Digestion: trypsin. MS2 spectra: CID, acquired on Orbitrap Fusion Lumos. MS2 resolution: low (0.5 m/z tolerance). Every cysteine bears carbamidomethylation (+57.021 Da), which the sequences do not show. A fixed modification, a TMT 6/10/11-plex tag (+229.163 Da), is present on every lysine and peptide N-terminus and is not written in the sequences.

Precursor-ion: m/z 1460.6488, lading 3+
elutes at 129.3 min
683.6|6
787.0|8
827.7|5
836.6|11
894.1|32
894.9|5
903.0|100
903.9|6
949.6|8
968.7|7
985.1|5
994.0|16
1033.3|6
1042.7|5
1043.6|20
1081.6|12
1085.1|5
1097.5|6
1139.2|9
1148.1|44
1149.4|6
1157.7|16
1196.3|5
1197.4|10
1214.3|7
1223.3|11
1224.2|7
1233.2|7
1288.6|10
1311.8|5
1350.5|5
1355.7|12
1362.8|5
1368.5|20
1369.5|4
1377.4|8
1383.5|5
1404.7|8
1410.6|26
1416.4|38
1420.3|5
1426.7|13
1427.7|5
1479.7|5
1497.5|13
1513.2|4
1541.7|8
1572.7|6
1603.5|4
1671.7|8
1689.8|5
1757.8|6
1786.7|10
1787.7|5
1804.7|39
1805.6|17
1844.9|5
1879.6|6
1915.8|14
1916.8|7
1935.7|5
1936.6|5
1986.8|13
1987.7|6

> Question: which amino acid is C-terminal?
Aspartate (D)

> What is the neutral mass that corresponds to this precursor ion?
The value is 4378.925 Da, the product of (m/z − 1.00728) and 3.

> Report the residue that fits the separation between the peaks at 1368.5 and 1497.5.
The residue mass of glutamate (E) is 129.0, which matches the gap of 129.0.

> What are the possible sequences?
LGLGIDEDDPTADDTSAAVTEEMPPLEGDDDTSRMEEVD
Chance of being right: 0.99

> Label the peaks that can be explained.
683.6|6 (b5)
787.0|8 (unknown)
827.7|5 (unknown)
836.6|11 (unknown)
894.1|32 (unknown)
894.9|5 (unknown)
903.0|100 (y16^2+)
903.9|6 (unknown)
949.6|8 (unknown)
968.7|7 (y17^2+)
985.1|5 (unknown)
994.0|16 (b18^2+)
1033.3|6 (unknown)
1042.7|5 (b8)
1043.6|20 (b19^2+)
1081.6|12 (y9)
1085.1|5 (b20-H2O^2+)
1097.5|6 (y19^2+)
1139.2|9 (unknown)
1148.1|44 (y20^2+)
1149.4|6 (unknown)
1157.7|16 (b9)
1196.3|5 (y10)
1197.4|10 (y21^2+)
1214.3|7 (unknown)
1223.3|11 (b22^2+)
1224.2|7 (unknown)
1233.2|7 (y22^2+)
1288.6|10 (b23^2+)
1311.8|5 (unknown)
1350.5|5 (y12-H2O)
1355.7|12 (b11)
1362.8|5 (y25^2+)
1368.5|20 (y12)
1369.5|4 (y12 iso1)
1377.4|8 (unknown)
1383.5|5 (unknown)
1404.7|8 (unknown)
1410.6|26 (unknown)
1416.4|38 (unknown)
1420.3|5 (y26^2+)
1426.7|13 (b12)
1427.7|5 (b12 iso1)
1479.7|5 (unknown)
1497.5|13 (y13)
1513.2|4 (y28^2+)
1541.7|8 (b13)
1572.7|6 (unknown)
1603.5|4 (unknown)
1671.7|8 (unknown)
1689.8|5 (y15-H2O)
1757.8|6 (b15)
1786.7|10 (y16-H2O)
1787.7|5 (unknown)
1804.7|39 (y16)
1805.6|17 (y16 iso1)
1844.9|5 (b16)
1879.6|6 (unknown)
1915.8|14 (b17)
1916.8|7 (b17 iso1)
1935.7|5 (y17)
1936.6|5 (y17 iso1)
1986.8|13 (b18)
1987.7|6 (b18 iso1)

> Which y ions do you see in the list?
y9, y10, y12, y13, y16, y17, y19, y20, y21, y22, y25, y26 and y28.

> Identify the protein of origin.
Heat shock protein HSP 90-alpha (HSP90AA1, P07900), residues 694 to 732.